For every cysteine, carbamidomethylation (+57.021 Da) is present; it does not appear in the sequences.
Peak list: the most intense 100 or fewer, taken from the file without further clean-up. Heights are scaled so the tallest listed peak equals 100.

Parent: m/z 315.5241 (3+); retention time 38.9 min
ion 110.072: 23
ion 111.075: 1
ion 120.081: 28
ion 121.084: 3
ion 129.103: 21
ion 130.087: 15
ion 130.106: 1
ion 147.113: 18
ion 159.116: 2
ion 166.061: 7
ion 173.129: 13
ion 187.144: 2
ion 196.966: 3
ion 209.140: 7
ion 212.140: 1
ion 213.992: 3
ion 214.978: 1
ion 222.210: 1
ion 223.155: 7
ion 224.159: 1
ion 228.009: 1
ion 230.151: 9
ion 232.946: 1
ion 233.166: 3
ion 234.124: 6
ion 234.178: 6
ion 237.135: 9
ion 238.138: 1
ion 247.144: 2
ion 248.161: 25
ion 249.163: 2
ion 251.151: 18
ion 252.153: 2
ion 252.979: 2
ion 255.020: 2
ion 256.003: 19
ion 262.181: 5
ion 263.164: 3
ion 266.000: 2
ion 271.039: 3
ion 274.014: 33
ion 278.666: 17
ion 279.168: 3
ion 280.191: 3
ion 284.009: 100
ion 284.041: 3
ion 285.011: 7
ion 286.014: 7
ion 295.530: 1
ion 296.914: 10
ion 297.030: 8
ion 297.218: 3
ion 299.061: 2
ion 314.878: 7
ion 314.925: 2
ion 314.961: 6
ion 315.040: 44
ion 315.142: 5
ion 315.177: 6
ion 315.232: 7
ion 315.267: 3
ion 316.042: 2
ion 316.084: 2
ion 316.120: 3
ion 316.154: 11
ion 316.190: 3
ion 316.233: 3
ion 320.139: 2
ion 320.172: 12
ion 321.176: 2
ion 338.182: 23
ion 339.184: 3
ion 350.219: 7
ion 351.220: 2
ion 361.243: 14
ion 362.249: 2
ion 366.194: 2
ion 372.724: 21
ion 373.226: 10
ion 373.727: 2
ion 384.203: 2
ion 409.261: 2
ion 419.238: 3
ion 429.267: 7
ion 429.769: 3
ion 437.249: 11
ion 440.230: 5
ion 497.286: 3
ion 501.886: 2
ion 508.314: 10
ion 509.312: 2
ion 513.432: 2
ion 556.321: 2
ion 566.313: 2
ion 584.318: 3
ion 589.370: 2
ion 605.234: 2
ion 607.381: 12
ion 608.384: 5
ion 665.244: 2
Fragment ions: y1 (147.113), y2 (248.161), y3 (361.243), y4 (508.314), y5 (607.381), y6(2+) (372.724), y7(2+) (429.267), b3 (338.182), b4 (437.249), b5 (584.318), y1-18 (129.103), y1-17 (130.087), y2-18 (230.151), y5-18 (589.370), b3-18 (320.172), b4-18 (419.238), b5-18 (566.313), a2 (173.129), a5 (556.321), internal HV-28 (209.140), internal LH-28 (223.155), internal HV (237.135), internal VF (247.144), internal LH (251.151), internal LHV (350.219), internal HVF (384.203), internal LHVF (497.286), imm. H (110.072), imm. F (120.081), imm. H 13C (111.075), imm. F 13C (121.084), y1-18 13C (130.106), internal LH-28 13C (224.159), internal HV 13C (238.138), y2 13C (249.163), internal LH 13C (252.153), b3-18 13C (321.176), b3 13C (339.184), internal LHV 13C (351.220), y3 13C (362.249), y6(2+) 13C (373.226), y6(2+) 13C2 (373.727), y7(2+) 13C (429.769), y5 13C (608.384)
Best hit: SLHVFLTK [0.99]
Elemental formula: C45H73N11O11; Intensity explained: 48%; Bond coverage: 7 of 7; Stretches of unproven order: none

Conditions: The biological source of the sample is Homo sapiens. Method used for fragmentation: HCD.